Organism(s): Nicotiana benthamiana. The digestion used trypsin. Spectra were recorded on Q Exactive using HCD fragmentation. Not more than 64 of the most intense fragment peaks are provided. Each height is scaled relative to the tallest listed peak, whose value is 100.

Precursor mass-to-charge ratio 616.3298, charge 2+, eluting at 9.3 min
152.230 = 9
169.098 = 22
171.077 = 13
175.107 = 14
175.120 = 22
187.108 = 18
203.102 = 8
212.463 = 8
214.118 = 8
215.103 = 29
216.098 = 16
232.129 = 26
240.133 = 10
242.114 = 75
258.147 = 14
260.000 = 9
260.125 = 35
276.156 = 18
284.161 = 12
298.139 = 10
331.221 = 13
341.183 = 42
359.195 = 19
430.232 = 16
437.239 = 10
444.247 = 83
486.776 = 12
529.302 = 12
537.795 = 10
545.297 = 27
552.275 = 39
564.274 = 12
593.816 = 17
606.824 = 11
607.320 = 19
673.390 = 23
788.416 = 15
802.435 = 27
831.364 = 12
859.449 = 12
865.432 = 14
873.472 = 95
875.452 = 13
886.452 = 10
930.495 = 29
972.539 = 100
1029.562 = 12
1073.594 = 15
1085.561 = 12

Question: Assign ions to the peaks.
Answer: 169.098 -> internal PA, 232.129 -> a2, 242.114 -> b2-H2O, 258.147 -> y2-H2O, 260.125 -> b2, 276.156 -> y2, 298.139 -> internal PAE, 341.183 -> b3-H2O, 359.195 -> b3, 430.232 -> b4, 437.239 -> y8^2, 444.247 -> y4, 486.776 -> y9^2, 545.297 -> y5, 607.320 -> precursor-H2O^2, 673.390 -> y6, 788.416 -> b7, 802.435 -> y7, 873.472 -> y8, 972.539 -> y9, 1073.594 -> y10, 1085.561 -> b10

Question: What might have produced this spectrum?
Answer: [Carbamidomethyl]-TTVAEKTPAEK [0.90]

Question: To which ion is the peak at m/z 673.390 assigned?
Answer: That's y6 at m/z 673.390, in other words the last 6 residues (KTPAEK), charge 1+.

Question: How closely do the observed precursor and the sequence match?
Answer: That is an error of -0.4 ppm, since the calculated m/z is 616.3301.

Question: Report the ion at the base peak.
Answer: The ion y9 accounts for m/z 972.539: the last 9 residues (VAEKTPAEK), charge 1+.

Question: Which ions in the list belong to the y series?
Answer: y2, y4, y5, y6, y7, y8, y9 and y10.